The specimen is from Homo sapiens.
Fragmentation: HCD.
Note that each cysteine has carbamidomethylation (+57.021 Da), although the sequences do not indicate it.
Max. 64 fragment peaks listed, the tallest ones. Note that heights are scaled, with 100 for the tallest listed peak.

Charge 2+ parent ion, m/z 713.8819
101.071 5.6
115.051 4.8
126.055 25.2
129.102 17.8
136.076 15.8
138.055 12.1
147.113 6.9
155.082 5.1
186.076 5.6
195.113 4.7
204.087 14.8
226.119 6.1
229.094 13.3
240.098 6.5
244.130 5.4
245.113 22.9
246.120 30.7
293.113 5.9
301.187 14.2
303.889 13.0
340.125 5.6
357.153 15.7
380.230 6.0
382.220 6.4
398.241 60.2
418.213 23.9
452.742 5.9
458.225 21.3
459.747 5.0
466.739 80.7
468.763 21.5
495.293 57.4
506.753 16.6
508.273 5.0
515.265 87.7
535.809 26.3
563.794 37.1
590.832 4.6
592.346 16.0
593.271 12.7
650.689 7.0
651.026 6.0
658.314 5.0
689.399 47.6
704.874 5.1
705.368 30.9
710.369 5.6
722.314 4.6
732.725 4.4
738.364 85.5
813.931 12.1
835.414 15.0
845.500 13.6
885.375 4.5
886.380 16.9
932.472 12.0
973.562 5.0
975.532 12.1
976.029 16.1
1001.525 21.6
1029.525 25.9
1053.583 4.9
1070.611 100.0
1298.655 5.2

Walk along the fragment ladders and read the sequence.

The precursor, m/z 713.8819 with charge state 2+, has neutral mass 1425.749 Da.

Reading the y ions from the C-terminus, with water plus a proton (19.018) as the start:
y1 147.113: +128.095 = K
y3 301.187: +154.074 = maybe G + P; order not shown
y4 398.241: +97.054 = P
y5 495.293: +97.052 = P
y6 592.346: +97.053 = P
y7 689.399: +97.053 = P
y8 845.500: +156.101 = R
y9 973.562: +128.062 = Q
y10 1070.611: +97.049 = P
Last y ion to MH+: 356.15 = an open gap

The b-ion series, read from the N-terminus, with a start of 1.007 (one proton):
b? 115.051: +114.044 = a mass that would fit N, or G + G
b? 229.094: +114.043 = N
b? 357.153: +128.059 = Q
b? 738.364: +381.211 = an open gap
b? 835.414: +97.050 = P
b? 932.472: +97.058 = P
b? 1029.525: +97.053 = P

Reading, N- to C-terminus: [114.044 Da]NQPQRPPPP[154.074 Da]K (unresolved stretches are given as masses).

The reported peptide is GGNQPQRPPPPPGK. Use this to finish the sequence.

The gap of 114.044 is GG, calculated 114.043.
The gap of 154.074 is PG, calculated 154.074.
Calculated mass 1425.748 Da; observed 1425.749 Da.

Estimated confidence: firm
Annotation:
mz,ion
101.07,Q immonium
115.05,b2
129.10,y1-H2O
147.11,y1
155.08,int(PG)
195.11,int(PP)
226.12,int(QP)
229.09,b3
301.19,y3
340.13,b4-NH3
357.15,b4
380.23,y4-H2O
382.22,int(PQR)
398.24,y4
418.21,b8++
458.23,b9-NH3++
466.74,b9++
495.29,y5
506.75,b10-NH3++
515.27,b10++
535.81,y10++
563.79,b11++
592.35,y6
689.40,y7
704.87,precursor-H2O++
705.37,precursor-NH3++
710.37,a7
738.36,b7
835.41,b8
845.50,y8
932.47,b9
973.56,y9
1001.53,a10
1029.53,b10
1053.58,y10-NH3
1070.61,y10